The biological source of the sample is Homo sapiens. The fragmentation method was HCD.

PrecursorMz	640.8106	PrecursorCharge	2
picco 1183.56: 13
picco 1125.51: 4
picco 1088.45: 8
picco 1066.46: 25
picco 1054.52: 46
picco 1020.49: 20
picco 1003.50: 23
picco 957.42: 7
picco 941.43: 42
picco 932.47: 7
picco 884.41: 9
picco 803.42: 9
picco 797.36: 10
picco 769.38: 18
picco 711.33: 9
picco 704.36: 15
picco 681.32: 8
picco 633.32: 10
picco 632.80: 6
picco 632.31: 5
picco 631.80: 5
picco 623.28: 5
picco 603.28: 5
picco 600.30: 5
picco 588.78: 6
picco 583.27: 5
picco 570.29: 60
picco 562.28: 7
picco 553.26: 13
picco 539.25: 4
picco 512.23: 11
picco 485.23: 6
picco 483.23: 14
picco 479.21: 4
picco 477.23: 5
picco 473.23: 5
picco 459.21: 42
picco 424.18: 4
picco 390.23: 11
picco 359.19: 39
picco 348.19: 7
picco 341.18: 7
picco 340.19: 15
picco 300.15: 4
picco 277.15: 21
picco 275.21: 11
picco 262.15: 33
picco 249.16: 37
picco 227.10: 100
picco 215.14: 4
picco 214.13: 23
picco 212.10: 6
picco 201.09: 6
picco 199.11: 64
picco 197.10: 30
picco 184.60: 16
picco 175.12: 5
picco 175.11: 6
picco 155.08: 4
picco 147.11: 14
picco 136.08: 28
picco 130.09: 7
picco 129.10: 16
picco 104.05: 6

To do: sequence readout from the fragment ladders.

Precursor: m/z 640.8106; charge: 2+; neutral mass: 1279.607 Da.

From a start of water plus a proton (19.018), the y ions read from the C-terminal end:
y1 147.11: +128.09 = K
y3 359.19: +212.08 = a gap that fits D + P (order open)
y4 473.23: +114.04 = N
y5 570.29: +97.06 = P
y7 769.38: +199.09 = a gap that fits A + Q (order open)
y8 884.41: +115.03 = D
y9 941.43: +57.02 = G
y10 1054.52: +113.09 = L/I
y11 1183.56: +129.04 = E
Final y -> MH+: 97.05 = P

b-ion series, N-terminus onward, starting at 1.007 (a proton):
b2 227.10: +226.09 = a gap that fits E + P (order open)
b3 340.19: +113.09 = L/I
b5 512.23: +172.04 = a gap that fits D + G (order open)
b6 583.27: +71.04 = A
b7 711.33: +128.06 = Q

Combined: PELGDAQPN(212.08 Da)K. These steps give only the mass of each gap. I and L are not distinguished.

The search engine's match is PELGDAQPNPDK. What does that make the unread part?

Gap 212.08 -> PD (212.080)
The whole peptide comes to 1279.604 Da, against 1279.607 measured.

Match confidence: confident, 99%
Labelled peaks: b2 at 227.10, a2 at 199.11, y5 at 570.29, y10 at 1054.52, y9 at 941.43, y3 at 359.19, y7 at 769.38, y1-H2O at 129.10, b3 at 340.19, y1 at 147.11, y5-NH3 at 553.26, y11 at 1183.56, b5 at 512.23, b7 at 711.33, y8 at 884.41, y6-NH3 at 681.32, y3-H2O at 341.18, y1-NH3 at 130.09, internal PN at 212.10, parent-H2O++ at 631.80, b6 at 583.27, y4 at 473.23, internal PNPD at 424.18, internal ELG at 300.15